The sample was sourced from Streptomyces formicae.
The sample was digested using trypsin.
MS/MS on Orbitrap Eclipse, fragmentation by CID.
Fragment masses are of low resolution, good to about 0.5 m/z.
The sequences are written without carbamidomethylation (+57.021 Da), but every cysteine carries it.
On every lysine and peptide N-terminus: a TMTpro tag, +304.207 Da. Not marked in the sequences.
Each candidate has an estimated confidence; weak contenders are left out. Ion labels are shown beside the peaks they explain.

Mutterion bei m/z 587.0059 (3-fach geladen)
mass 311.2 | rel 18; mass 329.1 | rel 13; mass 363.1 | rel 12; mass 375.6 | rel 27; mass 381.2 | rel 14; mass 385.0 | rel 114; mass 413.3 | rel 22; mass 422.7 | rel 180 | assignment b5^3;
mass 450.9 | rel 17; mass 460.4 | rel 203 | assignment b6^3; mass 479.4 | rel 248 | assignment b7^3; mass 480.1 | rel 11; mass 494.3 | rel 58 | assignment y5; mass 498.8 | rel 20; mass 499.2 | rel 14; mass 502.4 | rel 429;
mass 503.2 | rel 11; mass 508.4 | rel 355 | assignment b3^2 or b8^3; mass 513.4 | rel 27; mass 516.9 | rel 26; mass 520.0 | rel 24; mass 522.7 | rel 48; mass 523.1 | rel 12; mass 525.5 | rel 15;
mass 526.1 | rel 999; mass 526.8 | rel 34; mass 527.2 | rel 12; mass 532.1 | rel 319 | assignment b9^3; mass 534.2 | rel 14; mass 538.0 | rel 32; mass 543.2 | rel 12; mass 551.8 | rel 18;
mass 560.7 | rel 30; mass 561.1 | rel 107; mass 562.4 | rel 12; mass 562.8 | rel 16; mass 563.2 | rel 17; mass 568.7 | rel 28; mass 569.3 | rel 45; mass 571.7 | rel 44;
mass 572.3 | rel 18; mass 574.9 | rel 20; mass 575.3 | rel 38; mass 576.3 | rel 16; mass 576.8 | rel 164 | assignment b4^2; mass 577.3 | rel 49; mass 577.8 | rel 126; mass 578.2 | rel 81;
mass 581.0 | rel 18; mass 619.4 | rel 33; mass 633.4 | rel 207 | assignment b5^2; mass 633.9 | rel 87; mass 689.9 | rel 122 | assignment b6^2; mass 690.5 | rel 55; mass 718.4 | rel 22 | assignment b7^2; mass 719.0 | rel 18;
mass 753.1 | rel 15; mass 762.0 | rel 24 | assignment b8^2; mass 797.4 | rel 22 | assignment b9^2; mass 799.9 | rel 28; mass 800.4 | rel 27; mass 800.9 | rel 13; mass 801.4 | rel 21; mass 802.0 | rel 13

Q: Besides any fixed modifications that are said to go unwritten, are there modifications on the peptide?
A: None to report.

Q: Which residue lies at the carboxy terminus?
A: Phenylalanine (F).

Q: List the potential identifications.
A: YKDHILGSAF
Match probability: 0.99

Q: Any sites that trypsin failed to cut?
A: Number missed: 1, directly after K2.

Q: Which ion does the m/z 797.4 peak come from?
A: m/z 797.4 represents b9^2, namely the first 9 residues (YKDHILGSA), charge 2+.